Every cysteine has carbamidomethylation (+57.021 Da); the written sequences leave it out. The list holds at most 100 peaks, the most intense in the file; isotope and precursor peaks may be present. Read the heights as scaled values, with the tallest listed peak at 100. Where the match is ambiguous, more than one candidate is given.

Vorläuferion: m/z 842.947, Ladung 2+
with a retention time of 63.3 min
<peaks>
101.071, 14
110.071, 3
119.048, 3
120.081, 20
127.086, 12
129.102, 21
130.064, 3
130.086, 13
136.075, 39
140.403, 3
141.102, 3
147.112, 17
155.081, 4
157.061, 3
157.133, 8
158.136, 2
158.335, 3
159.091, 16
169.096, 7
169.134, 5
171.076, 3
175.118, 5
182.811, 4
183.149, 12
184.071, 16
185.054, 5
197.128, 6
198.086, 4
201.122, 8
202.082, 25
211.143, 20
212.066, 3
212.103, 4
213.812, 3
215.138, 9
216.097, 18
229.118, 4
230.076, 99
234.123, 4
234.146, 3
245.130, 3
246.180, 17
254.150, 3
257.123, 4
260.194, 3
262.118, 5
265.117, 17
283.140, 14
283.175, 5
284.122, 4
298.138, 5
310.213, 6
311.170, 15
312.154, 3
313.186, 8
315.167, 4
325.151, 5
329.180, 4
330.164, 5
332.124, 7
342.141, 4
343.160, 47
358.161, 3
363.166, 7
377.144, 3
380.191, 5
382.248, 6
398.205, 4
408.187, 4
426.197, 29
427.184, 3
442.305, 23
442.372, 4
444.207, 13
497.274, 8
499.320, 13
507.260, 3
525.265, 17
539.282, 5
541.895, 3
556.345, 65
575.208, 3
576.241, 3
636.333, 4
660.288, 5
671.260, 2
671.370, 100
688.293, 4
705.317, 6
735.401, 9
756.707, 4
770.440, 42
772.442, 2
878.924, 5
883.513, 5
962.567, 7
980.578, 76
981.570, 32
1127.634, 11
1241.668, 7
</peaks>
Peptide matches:
#1 NDITNFPLVN(deam)GGPVVK | 99%
PTMs: deamidation on N10; Elemental formula: C76H121N19O24; Matched intensity: 70%; Precursor neutral mass: 1683.879 Da; Order not shown by the fragments: N1-D2, P13-V14
Peaks accounted for:
120.081	Imm-F
127.086	int GP-CO
129.102	y1-H2O
130.086	y1-NH3
147.112	y1
155.081	int GP
169.134	int PV-CO
183.149	int PL-CO
197.128	int PV
198.086	int TN-H2O
201.122	int DI-CO
202.082	a2
211.143	int PL
212.066	b2-H2O
212.103	int GGP
215.138	int IT
216.097	int TN
229.118	int DI
230.076	b2
234.123	int NF-CO
245.130	int FP
246.180	y2
254.150	int GPV
262.118	int NF
310.213	int PLV
311.170	int GGPV
312.154	int DIT-H2O
315.167	a3
325.151	b3-H2O
329.180	int ITN
330.164	int DIT
343.160	b3
363.166	int TNF
426.197	b4-H2O
427.184	b4-NH3
442.305	y4
444.207	b4
499.320	y5
539.282	int PLVN(deam)GG
556.345	y6
671.370	y7
688.293	b6-NH3
705.317	b6
770.440	y8
883.513	y9
980.578	y10
1127.634	y11
1241.668	y12

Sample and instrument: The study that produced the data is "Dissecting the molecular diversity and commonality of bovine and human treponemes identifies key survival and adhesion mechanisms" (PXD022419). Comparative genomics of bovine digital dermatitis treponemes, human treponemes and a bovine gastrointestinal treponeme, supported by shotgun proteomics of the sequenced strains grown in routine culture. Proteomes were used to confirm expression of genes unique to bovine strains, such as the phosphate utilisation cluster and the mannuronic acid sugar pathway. Conditions of this sample: material: cell pellet. The peptides result from digestion with trypsin. MS/MS acquired on Q Exactive.